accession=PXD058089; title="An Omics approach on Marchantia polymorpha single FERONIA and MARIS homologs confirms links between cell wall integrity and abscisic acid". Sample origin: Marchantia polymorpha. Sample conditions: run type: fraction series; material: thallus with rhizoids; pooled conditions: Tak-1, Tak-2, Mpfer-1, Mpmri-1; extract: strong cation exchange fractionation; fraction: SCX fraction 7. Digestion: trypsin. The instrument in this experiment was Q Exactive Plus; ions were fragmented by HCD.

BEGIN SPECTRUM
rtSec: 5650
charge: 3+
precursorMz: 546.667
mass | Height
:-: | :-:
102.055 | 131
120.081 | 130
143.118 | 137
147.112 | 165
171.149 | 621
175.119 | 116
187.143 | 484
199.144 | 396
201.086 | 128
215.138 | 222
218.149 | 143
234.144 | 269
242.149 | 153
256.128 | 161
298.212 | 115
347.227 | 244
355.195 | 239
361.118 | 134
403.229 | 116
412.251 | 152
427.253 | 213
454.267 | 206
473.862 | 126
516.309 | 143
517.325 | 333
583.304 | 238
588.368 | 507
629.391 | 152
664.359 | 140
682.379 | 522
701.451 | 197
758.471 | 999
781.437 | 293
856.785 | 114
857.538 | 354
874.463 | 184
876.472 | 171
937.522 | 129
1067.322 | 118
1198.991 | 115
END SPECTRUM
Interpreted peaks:
ion	m/z
imm E	102.055
y1	147.112
a2	171.149
b2	199.144
y4-NH3^2	215.138
y2	234.144
GLA internal	242.149
PSA internal	256.128
b3	298.212
y3	347.227
PSAV internal	355.195
b4	427.253
PSAVV internal	454.267
y5	517.325
y6	588.368
b7-H2O	664.359
b7	682.379
y7	701.451
y8	758.471
b8	781.437
y9	857.538
b10	937.522
Putative peptide: VVVEPSAVVGLAAVLSK
Confidence: secure
Other possibilities: nothing close
Elemental formula: C75H132N18O22; Calculated monoisotopic mass: 1636.9764 Da; Intensity explained: 69%; Bonds covered: 12 of 16; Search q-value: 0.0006; Residues the ladder does not order: P5-A7, A13-V14